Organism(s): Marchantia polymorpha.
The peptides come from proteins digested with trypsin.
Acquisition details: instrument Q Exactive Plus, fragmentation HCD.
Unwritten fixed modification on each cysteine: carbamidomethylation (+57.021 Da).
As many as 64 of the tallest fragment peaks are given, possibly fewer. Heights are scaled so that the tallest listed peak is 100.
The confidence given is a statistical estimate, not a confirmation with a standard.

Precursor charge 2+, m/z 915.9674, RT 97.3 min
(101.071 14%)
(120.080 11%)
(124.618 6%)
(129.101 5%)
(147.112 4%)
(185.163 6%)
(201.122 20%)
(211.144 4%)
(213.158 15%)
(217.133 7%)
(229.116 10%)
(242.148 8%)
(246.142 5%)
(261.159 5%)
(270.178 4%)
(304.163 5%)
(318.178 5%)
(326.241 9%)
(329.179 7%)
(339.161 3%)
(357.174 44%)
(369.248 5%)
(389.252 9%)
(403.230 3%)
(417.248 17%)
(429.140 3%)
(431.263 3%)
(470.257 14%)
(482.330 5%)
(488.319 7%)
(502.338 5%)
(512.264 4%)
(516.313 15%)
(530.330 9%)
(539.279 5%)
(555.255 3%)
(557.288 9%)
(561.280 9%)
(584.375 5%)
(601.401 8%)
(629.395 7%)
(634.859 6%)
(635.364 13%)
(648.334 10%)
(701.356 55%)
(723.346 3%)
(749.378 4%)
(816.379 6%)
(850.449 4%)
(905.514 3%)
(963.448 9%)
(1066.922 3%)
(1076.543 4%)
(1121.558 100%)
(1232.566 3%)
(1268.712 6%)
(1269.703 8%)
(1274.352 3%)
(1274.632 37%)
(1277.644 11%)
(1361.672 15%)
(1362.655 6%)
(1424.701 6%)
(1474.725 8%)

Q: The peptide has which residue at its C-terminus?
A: K (lysine).

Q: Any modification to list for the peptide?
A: None to report.

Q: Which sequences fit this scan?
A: DIQLSPTIFDPGDWVK
Certainty: confident, 99%

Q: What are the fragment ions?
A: immonium Q (101.07), immonium F (120.08), y(1)-18 (129.10), y(1) (147.11), a(2) (201.12), b(2) (229.12), a(3) (329.18), b(3)-18 (339.16), b(3) (357.17), b(4) (470.26), b(5)-18 (539.28), int(PGDWV) (555.26), b(5) (557.29), y(6) (701.36), y(7) (816.38), y(8) (963.45), y(11) (1274.63), y(12) (1361.67)

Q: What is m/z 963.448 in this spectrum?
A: Peak at m/z 963.448, assigned y(8): the last 8 residues (FDPGDWVK), charge 1+.

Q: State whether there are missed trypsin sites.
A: Count: 0.